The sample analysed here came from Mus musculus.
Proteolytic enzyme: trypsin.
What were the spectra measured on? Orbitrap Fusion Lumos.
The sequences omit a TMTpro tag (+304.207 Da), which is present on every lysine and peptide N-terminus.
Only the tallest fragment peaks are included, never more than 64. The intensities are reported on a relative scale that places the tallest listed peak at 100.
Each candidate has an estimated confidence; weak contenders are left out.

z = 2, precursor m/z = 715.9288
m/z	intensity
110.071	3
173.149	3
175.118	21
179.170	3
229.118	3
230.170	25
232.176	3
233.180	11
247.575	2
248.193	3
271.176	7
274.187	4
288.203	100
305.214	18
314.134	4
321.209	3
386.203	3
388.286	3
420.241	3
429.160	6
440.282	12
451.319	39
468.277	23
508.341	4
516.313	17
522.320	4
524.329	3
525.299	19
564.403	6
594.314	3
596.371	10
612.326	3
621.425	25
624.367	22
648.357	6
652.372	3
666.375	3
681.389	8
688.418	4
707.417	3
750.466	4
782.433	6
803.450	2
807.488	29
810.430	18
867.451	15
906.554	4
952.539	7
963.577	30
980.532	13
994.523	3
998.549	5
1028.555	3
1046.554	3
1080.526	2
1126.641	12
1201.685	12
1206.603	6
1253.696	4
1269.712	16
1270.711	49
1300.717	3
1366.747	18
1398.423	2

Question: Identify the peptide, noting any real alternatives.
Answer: YGVGEGLK
Chance of being right: 0.99

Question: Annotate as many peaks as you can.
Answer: 305.21 tag ion | 440.28 a1 | 451.32 y1 | 468.28 b1 | 525.30 b2 | 564.40 y2 | 596.37 a3 | 621.43 y3 | 624.37 b3 | 681.39 b4 | 707.42 precursor-NH3(2+) | 750.47 y4 | 782.43 a5 | 807.49 y5 | 810.43 b5 | 867.45 b6 | 906.55 y6 | 952.54 a7 | 963.58 y7 | 980.53 b7

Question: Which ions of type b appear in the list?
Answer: b1, b2, b3, b4, b5, b6 and b7.